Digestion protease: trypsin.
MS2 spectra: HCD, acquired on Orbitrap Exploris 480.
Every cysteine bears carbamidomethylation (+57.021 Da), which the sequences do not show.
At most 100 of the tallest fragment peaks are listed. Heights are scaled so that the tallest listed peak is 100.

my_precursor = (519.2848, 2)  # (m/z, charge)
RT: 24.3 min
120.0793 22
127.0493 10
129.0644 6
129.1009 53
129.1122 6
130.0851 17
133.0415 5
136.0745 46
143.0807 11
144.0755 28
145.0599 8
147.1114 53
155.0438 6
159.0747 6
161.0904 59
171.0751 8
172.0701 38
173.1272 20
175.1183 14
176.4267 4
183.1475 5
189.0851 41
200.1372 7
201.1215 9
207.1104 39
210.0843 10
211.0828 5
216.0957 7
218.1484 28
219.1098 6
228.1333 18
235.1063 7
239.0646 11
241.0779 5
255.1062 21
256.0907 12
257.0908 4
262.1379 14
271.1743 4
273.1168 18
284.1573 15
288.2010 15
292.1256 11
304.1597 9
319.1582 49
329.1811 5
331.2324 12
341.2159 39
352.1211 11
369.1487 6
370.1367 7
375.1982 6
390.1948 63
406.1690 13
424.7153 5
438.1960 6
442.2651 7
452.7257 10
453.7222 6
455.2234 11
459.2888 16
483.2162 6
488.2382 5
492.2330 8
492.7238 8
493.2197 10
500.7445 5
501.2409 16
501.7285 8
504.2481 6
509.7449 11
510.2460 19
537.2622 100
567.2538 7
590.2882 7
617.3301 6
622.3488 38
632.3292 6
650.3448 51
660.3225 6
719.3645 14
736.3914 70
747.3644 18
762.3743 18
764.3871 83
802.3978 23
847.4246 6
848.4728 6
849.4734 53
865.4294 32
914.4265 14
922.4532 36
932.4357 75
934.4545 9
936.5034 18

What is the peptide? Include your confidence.
  TSLNYQIAK | near certain, 99%

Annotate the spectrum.
y1 = 147.1114 | y2 = 218.1484 | y3 = 331.2324 | y4 = 459.2888 | y5 = 622.3488 | y6 = 736.3914 | y7 = 849.4734 | y8 = 936.5034 | b2 = 189.0851 | y1-H2O = 129.1009 | y1-NH3 = 130.0851 | y2-H2O = 200.1372 | y2-NH3 = 201.1215 | y4-NH3 = 442.2651 | y6-NH3 = 719.3645 | b2-H2O = 171.0751 | b3-H2O = 284.1573 | b7-H2O = 802.3978 | a2 = 161.0904 | int NYQ = 406.1690 | Y immonium = 136.0745